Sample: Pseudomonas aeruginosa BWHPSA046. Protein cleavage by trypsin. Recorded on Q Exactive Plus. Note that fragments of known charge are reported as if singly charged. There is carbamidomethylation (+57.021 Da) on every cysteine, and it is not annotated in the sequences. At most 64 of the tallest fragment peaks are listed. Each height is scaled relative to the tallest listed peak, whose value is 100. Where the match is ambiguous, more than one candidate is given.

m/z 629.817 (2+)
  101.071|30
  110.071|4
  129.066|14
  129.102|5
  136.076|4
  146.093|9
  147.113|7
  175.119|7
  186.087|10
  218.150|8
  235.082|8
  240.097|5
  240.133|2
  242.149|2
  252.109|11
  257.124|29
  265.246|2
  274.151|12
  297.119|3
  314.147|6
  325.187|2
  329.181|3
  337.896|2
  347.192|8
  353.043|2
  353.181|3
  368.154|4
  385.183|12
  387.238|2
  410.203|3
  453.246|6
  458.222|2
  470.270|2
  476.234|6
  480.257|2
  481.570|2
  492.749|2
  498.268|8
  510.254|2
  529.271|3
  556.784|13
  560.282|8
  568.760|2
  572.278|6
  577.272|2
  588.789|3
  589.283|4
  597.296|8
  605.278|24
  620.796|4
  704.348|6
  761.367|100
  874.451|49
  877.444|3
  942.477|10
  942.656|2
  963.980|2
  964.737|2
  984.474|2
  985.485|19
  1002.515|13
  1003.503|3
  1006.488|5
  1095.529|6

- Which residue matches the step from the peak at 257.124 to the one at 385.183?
  The two peaks differ by 128.059; this matches glutamine (Q), residue mass 128.059.

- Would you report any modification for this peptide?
  None.

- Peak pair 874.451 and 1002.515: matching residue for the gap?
  Peak-to-peak difference 128.064; matches glutamine (Q), residue mass 128.059.

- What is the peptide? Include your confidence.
  AGQQLGVEEEAK
Certainty: near certain
Alternatives: none found

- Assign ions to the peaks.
  a2 (101.071), b2 (129.066), y1-H2O (129.102), y1 (147.113), GQ internal (186.087), y2 (218.150), b3-NH3 (240.097), QL internal (242.149), b3 (257.124), GQQ internal (314.147), y3-H2O (329.181), y3 (347.192), b4-NH3 (368.154), b4 (385.183), y4-H2O (458.222), a5 (470.270), y4 (476.234), b5-H2O (480.257), y9-H2O²⁺ (492.749), b5 (498.268), y10-H2O²⁺ (556.784), y5 (605.278), y6 (704.348), y7 (761.367), y8 (874.451), y9-NH3 (985.485), y9 (1002.515)

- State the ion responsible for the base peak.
  m/z 761.367 = y7; the last 7 residues (GVEEEAK), charge 1+.

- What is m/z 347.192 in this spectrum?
  The annotation at m/z 347.192 is y3, which stands for the last 3 residues (EAK), charge 1+.

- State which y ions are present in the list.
  y1, y2, y3, y4, y5, y6, y7, y8 and y9.